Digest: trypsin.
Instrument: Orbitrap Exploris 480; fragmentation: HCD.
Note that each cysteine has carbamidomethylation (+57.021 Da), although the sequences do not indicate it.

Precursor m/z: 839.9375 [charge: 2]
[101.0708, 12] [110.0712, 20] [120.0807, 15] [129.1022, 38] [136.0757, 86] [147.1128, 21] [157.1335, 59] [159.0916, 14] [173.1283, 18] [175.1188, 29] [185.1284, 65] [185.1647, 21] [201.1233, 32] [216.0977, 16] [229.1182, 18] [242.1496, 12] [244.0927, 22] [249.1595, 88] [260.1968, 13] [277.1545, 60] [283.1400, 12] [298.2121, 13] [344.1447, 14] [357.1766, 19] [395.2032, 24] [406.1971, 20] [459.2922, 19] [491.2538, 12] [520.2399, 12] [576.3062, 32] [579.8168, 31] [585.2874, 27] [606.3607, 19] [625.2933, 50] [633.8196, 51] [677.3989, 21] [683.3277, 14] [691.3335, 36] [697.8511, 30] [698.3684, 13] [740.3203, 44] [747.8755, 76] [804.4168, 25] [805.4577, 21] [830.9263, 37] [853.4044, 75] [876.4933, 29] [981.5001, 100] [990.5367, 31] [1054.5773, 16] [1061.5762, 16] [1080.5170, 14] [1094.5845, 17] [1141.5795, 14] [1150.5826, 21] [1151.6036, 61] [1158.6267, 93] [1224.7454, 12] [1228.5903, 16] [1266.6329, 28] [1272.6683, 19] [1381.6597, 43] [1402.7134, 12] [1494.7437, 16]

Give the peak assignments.
y1+ 175.1188
y3+ 395.2032
y5+ 625.2933
y6+ 740.3203
y7+ 853.4044
y8+ 981.5001
y8++ 491.2538
y9+ 1094.5845
y10+ 1151.6036
y10++ 576.3062
y11+ 1266.6329
y11++ 633.8196
y12+ 1381.6597
y12++ 691.3335
y13+ 1494.7437
y13++ 747.8755
y14++ 804.4168
b2+ 185.1284
b3+ 298.2121
b6+ 585.2874
b7+ 698.3684
b10+ 1054.5773
a2+ 157.1335
precursor-H2O++ 830.9263
int. LD-CO 201.1233
int. LD 229.1182
int. LDD 344.1447
imm. Y 136.0757

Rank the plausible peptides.
ALLDDGIKLDTEGYR [almost certain]

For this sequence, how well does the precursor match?
Calculated m/z 839.9360 implies an error of +1.8 ppm.

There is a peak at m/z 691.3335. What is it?
It is y12++ at m/z 691.3335: the last 12 residues (DDGIKLDTEGYR), charge 2+.

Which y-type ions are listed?
y1, y3, y5, y6, y7, y8, y9, y10, y11, y12, y13 and y14.